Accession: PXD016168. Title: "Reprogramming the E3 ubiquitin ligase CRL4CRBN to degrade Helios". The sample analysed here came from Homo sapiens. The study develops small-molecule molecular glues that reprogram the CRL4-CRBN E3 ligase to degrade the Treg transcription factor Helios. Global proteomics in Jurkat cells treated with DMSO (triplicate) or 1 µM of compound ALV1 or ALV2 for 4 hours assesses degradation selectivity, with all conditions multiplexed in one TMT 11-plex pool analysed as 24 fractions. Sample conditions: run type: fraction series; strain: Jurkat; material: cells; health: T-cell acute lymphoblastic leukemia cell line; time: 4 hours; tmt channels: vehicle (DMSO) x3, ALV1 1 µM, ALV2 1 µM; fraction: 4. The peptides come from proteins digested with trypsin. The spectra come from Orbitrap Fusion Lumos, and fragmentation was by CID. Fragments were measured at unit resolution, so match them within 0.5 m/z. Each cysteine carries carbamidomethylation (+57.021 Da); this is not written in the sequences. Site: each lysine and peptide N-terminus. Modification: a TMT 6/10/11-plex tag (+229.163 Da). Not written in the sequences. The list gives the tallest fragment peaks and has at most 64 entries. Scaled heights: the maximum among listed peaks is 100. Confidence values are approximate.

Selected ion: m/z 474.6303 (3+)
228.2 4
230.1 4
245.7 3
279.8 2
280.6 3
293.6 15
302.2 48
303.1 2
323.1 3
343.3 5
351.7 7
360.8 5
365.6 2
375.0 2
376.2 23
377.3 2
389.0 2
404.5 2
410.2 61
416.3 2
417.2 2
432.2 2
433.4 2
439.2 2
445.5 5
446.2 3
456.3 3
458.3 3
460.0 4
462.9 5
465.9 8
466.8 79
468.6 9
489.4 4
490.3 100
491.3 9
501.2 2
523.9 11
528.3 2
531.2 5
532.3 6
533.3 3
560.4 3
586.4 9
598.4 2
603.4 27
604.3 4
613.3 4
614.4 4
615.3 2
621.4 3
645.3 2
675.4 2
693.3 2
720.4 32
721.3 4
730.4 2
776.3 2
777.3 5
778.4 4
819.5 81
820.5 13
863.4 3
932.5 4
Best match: YIDVVINK (99%)
Modifications: only the fixed ones
Chemical formula: C61[13C]8H114N12[15N]2O17
Calculated monoisotopic mass: 1420.8695 Da
Share of listed intensity explained: 76%
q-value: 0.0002
Residues whose order the peaks leave open: Y1-D3
Annotation: y3²⁺ = 302.2 | y1 = 376.2 | y1 13C = 377.3 | b5²⁺ = 410.2 | b6²⁺ = 466.8 | prec-H2O³⁺ = 468.6 | y2 = 490.3 | y2 13C = 491.3 | b7²⁺ = 523.9 | y3-NH3 = 586.4 | y3 = 603.4 | y3 13C = 604.3 | b3 = 621.4 | b4 = 720.4 | b4 13C = 721.3 | b5 = 819.5 | b5 13C = 820.5 | b6 = 932.5